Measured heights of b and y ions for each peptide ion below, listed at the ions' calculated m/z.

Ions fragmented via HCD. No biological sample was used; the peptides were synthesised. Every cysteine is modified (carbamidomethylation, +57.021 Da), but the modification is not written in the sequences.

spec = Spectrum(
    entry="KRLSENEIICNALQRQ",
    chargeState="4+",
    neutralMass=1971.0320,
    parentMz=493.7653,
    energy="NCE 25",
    Mz=np.array([147.0764, 216.1217, 272.6637, 303.1775, 308.1823, 361.8767, 415.2203, 429.2274, 431.2361, 453.2346, 476.9136, 485.7694, 542.3115, 544.3202, 609.3282, 615.3573, 622.3268, 622.8244, 679.3483, 679.8459, 714.8668, 729.4002, 857.4476, 970.5316, 1083.6157]),
    int=np.array([15, 4, 9, 8, 4, 4, 8, 10, 100, 5, 22, 43, 54, 80, 3, 10, 32, 24, 62, 49, 51, 9, 4, 3, 2]),
    ion=["y1", "y3++", "y4++", "y2", "y5++", "b9+++", "b10+++", "b7++", "y3", "b11+++", "b12+++", "b8++", "b9++", "y4", "b15+++", "y5", "b10++", "y10++", "b11++", "y11++", "b12++", "y6", "b7", "b8", "b9"]
)

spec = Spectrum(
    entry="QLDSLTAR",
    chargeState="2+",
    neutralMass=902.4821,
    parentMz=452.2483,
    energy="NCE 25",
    Mz=np.array([175.1190, 230.6475, 242.1499, 246.1561, 274.1635, 331.6770, 347.2037, 357.1768, 460.2878, 547.3198, 662.3468, 775.4308]),
    int=np.array([12, 1, 12, 24, 2, 6, 100, 2, 48, 50, 99, 9]),
    ion=["y1", "y4++", "b2", "y2", "y5++", "y6++", "y3", "b3", "y4", "y5", "y6", "y7"]
)

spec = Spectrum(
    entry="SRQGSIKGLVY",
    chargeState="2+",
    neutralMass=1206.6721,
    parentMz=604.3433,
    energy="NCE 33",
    Mz=np.array([182.0812, 244.1404, 281.1496, 372.1990, 379.2194, 394.2336, 407.7301, 464.2722, 513.8063, 516.2525, 579.3501, 629.3365, 757.4315, 814.4530, 927.5370, 964.5462, 1026.6055]),
    int=np.array([18, 10, 37, 4, 14, 2, 82, 91, 55, 18, 9, 100, 87, 31, 38, 1, 3]),
    ion=["y1", "b2", "y2", "b3", "b7++", "y3", "b8++", "b9++", "b10++", "b5", "y5", "b6", "b7", "b8", "b9", "y9", "b10"]
)

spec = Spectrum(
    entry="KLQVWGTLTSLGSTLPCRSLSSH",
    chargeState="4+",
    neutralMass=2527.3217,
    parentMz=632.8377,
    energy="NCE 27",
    Mz=np.array([156.0768, 243.1088, 330.1408, 370.2449, 407.2345, 463.7766, 469.3133, 472.2244, 514.3004, 528.7664, 530.2569, 534.9350, 579.2902, 622.8062, 651.3170, 655.3926, 707.8590, 712.4141, 751.3750, 801.8989, 813.4617, 858.4409, 926.5458, 943.4414, 1027.5935, 1114.6255]),
    int=np.array([17, 3, 1, 2, 2, 1, 6, 13, 6, 5, 1, 1, 5, 16, 100, 3, 20, 3, 25, 16, 11, 1, 9, 11, 3, 5]),
    ion=["y1", "y2", "y3", "b3", "b7++", "b8++", "b4", "y8++", "b9++", "y9++", "y5", "y15+++", "y10++", "y11++", "y12++", "b5", "y13++", "b6", "y14++", "y15++", "b7", "y16++", "b8", "y8", "b9", "b10"]
)

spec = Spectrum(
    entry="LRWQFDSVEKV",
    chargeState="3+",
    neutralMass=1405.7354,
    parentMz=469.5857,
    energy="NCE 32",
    Mz=np.array([118.0863, 228.6395, 237.6497, 246.1812, 270.1924, 281.1658, 292.6688, 366.2030, 375.2238, 423.7165, 456.2718, 467.2325, 474.2922, 476.2427, 561.3243, 584.3303, 647.3329, 676.3512, 731.3987, 823.4196, 846.4257, 933.4577, 1032.5261, 1161.5687]),
    int=np.array([5, 3, 4, 47, 32, 3, 10, 3, 40, 1, 20, 3, 21, 1, 43, 100, 2, 27, 12, 8, 14, 6, 1, 2]),
    ion=["y1", "b3++", "y4++", "y2", "b2", "y5++", "b4++", "b5++", "y3", "b6++", "b3", "b7++", "y4", "y8++", "y5", "b4", "y10++", "y6", "b5", "y7", "b6", "b7", "b8", "b9"]
)

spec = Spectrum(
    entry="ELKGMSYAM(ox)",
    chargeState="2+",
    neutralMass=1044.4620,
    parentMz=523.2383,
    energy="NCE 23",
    Mz=np.array([166.0532, 237.0903, 243.1339, 371.2289, 400.1537, 402.1750, 428.2504, 440.7153, 458.7170, 487.1857, 559.2908, 618.2262, 646.3229, 675.2477, 803.3427, 809.3862, 880.4233, 916.4267]),
    int=np.array([100, 54, 8, 3, 12, 2, 1, 3, 1, 15, 10, 1, 6, 7, 27, 13, 30, 2]),
    ion=["y1", "y2", "b2", "b3", "y3", "y7++", "b4", "b8++", "y8++", "y4", "b5", "y5", "b6", "y6", "y7", "b7", "b8", "y8"]
)

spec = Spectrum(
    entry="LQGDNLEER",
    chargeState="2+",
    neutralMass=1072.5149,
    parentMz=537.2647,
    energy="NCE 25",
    Mz=np.array([175.1190, 242.1499, 299.1714, 304.1616, 414.1983, 433.2041, 480.7227, 546.2882, 660.3311, 775.3581, 832.3795, 960.4381]),
    int=np.array([2, 35, 2, 6, 2, 7, 18, 3, 7, 4, 100, 5]),
    ion=["y1", "b2", "b3", "y2", "b4", "y3", "y8++", "y4", "y5", "y6", "y7", "y8"]
)

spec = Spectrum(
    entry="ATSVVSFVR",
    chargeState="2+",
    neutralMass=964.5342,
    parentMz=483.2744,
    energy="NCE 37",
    Mz=np.array([173.0921, 175.1190, 260.1241, 274.1874, 304.1818, 359.1925, 421.2558, 508.2878, 607.3562, 706.4246, 793.4567, 894.5043]),
    int=np.array([28, 38, 3, 7, 1, 2, 15, 76, 100, 24, 59, 2]),
    ion=["b2", "y1", "b3", "y2", "y5++", "b4", "y3", "y4", "y5", "y6", "y7", "y8"]
)